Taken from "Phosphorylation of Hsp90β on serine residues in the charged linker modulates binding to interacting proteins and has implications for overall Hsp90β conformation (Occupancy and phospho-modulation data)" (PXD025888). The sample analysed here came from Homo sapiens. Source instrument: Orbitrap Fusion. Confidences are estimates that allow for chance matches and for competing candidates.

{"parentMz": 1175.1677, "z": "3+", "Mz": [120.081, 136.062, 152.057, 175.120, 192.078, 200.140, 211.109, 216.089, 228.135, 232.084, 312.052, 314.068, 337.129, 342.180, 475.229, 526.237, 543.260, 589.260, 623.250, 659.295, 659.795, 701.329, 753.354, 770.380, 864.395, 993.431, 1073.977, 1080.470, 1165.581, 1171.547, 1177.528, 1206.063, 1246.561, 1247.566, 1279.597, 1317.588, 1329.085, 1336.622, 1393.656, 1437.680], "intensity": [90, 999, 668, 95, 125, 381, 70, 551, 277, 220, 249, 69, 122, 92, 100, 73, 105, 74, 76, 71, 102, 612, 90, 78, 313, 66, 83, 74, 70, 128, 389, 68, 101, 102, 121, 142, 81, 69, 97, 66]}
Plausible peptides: none found